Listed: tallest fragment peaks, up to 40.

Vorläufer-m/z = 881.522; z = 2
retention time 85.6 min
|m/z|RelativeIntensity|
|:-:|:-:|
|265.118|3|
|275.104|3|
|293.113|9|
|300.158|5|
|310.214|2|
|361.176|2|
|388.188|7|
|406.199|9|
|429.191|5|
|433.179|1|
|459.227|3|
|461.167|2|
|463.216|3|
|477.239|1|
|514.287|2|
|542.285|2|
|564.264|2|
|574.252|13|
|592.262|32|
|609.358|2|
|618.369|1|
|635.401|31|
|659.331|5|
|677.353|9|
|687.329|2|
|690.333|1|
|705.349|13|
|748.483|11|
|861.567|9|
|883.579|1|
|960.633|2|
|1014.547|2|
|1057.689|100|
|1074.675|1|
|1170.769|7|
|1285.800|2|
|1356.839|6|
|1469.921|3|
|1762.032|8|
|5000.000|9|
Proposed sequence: EYIADIPVLIPHIIR
Est. probability: 99%
Formula: C84H136N20O21; Monoisotopic mass: 1761.0189 Da; Cleavages seen: 9 of 14; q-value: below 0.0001; Measured neutral mass: 1761.029 Da; Order not shown by the fragments: E1-Y2, P11-R15
Peak annotations: a2 at 265.12, b2-H2O at 275.10, b2 at 293.11, IAD internal at 300.16, IPV internal at 310.21, b3-H2O at 388.19, b3 at 406.20, b4-H2O at 459.23, YIAD internal at 463.22, b4 at 477.24, a5 at 564.26, b5-H2O at 574.25, b5 at 592.26, y5-NH3 at 618.37, y5 at 635.40, a6 at 677.35, b6-H2O at 687.33, b6 at 705.35, y6 at 748.48, y7 at 861.57, y8 at 960.63, b9 at 1014.55, y9 at 1057.69, y10 at 1170.77, y11 at 1285.80, y12 at 1356.84, y13 at 1469.92, prec at 1762.03

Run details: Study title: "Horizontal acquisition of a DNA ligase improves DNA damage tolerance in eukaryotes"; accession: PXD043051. Source organism: Adineta vaga. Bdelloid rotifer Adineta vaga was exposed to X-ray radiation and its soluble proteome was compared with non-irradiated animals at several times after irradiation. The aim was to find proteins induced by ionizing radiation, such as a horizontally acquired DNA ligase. Recorded for this sample: material: whole animal soluble protein extract. Protease used: trypsin. The instrument used was timsTOF Pro.